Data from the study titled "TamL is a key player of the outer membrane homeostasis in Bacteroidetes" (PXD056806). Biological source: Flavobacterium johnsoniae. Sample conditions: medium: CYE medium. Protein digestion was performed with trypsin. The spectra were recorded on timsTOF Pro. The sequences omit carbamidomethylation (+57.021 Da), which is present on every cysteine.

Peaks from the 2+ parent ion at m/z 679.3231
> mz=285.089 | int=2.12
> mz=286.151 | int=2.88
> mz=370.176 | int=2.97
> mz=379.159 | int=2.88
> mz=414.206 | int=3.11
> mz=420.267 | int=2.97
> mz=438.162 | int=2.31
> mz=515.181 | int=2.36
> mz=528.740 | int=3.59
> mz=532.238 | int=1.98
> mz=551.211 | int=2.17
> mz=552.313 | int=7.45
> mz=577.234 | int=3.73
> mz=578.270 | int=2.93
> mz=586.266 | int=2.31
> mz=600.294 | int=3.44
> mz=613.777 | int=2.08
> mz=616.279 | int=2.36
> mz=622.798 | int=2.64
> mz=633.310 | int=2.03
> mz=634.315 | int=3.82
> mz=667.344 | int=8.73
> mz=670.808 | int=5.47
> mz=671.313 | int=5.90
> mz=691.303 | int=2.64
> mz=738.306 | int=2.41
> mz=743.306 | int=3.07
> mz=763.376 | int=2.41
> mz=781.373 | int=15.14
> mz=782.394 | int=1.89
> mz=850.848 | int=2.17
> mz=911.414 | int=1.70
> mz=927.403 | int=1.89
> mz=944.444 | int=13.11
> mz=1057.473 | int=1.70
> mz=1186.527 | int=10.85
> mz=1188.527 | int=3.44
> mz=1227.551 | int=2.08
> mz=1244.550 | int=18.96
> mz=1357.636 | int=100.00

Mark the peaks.
y4 552.313, y5 667.344, y7 944.444, y10 1244.550, b6 691.303, y6-18 763.376, y10-18^2 613.777, precursor-17^2 670.808, precursor 1357.636, precursor-17^2 M+1 671.313

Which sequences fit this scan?
LGNEYNDNKYK
Chance of being right: 99%
Other possibilities: none

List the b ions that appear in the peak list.
b6.

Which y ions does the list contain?
y4, y5, y7 and y10.